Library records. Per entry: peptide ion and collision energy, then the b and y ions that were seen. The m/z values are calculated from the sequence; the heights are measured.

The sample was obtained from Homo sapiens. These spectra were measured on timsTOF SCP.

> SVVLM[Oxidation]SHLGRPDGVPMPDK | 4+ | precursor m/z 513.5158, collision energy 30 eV
  359.193, int 796 [y3]
  372.191, int 697 [y7(2+)]
  490.233, int 486 [y4]
  584.793, int 1000 [y11(2+)]
  587.286, int 718 [y5]
  686.354, int 605 [y6]
  709.864, int 683 [y13(2+)]
  743.376, int 430 [y7]
  826.898, int 817 [y15(2+)]
  883.440, int 493 [y16(2+)]

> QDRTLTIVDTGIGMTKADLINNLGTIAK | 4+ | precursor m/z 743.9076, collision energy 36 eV
  358.190, int 959 [b6(2+)]
  415.740, int 561 [y8(2+)]
  432.282, int 650 [y4]
  489.303, int 634 [y5]
  572.304, int 764 [b10(2+)]
  600.815, int 1000 [b11(2+)]
  602.387, int 415 [y6]
  614.326, int 699 [b5]
  715.373, int 659 [b6]
  716.430, int 854 [y7]
  828.457, int 415 [b7]
  830.459, int 488 [y16(2+)]
  830.473, int 715 [y8]
  887.001, int 1000 [y17(2+)]
  901.477, int 618 [b17(2+)]
  915.511, int 805 [y18(2+)]
  958.991, int 73 [b18(2+)]
  966.035, int 837 [y19(2+)]
  1042.553, int 480 [b9]
  1073.083, int 902 [y21(2+)]
  1200.622, int 471 [b11]

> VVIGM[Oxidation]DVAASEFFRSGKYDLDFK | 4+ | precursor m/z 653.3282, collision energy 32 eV
  294.181, int 500 [y2]
  312.228, int 381 [b3]
  369.250, int 294 [b4]
  400.695, int 763 [y6(2+)]
  409.208, int 462 [y3]
  516.285, int 587 [b5]
  536.769, int 731 [y9(2+)]
  631.312, int 394 [b6]
  730.380, int 294 [b7]
  761.888, int 300 [y12(2+)]
  800.383, int 288 [y6]
  869.925, int 631 [y14(2+)]
  905.444, int 825 [y15(2+)]
  905.961, int 425 [b17(2+)]
  940.963, int 1000 [y16(2+)]
  990.497, int 594 [y17(2+)]
  1048.010, int 444 [y18(2+)]
  1121.528, int 525 [y19(2+)]